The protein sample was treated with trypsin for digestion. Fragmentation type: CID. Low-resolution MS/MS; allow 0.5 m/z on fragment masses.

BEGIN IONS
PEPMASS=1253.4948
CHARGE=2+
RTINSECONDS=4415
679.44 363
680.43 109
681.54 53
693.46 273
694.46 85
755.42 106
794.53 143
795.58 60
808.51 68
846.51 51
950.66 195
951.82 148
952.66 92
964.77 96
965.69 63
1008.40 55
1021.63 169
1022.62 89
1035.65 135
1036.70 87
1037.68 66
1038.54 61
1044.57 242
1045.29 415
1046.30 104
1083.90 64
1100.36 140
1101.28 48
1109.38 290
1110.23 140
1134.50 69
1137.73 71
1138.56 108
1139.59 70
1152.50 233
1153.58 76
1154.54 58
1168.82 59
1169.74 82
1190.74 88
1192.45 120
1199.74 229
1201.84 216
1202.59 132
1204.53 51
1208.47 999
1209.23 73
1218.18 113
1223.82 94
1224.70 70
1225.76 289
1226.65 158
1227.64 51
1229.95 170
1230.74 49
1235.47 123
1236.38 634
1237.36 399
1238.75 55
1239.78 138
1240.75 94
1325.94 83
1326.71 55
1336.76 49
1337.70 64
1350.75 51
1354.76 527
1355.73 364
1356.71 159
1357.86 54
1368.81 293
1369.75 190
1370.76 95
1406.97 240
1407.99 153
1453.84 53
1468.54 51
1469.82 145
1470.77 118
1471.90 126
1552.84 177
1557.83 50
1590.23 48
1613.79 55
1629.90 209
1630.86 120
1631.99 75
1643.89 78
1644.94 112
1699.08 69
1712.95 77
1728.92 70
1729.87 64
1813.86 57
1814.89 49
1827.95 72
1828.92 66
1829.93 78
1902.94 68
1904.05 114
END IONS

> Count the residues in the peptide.
Its length is 21 residues.

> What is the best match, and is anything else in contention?
  C[+57.0215]EEGQC[+71.0371]VC[+57.0215]DEGFAGVDC[+57.0215]SEKR (90%)

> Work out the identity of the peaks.
679.44 = y5, 680.43 = y5 iso1, 794.53 = y6, 795.58 = y6 iso1, 950.66 = y8, 951.82 = y8 iso1, 1021.63 = y9, 1022.62 = y9 iso1, 1044.57 = y18^2, 1109.38 = y19^2, 1134.50 = b9-H2O, 1152.50 = b9, 1153.58 = b9 iso1, 1168.82 = y10, 1225.76 = y11, 1226.65 = y11 iso1, 1336.76 = y12-H2O, 1337.70 = y12-NH3, 1354.76 = y12, 1355.73 = y12 iso1, 1468.54 = b12-NH3, 1469.82 = y13, 1470.77 = y13 iso1, 1613.79 = b14, 1629.90 = y14, 1630.86 = y14 iso1, 1728.92 = y15, 1729.87 = y15 iso1, 1827.95 = b16, 1828.92 = b16 iso1, 1902.94 = y16

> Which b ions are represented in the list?
b9, b14 and b16.

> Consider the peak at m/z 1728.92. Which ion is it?
Ion: y15. m/z: 1728.92. Corresponds to the last 15 residues (VCDEGFAGVDCSEKR), charge 1+.

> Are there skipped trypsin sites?
missed=1; after K20.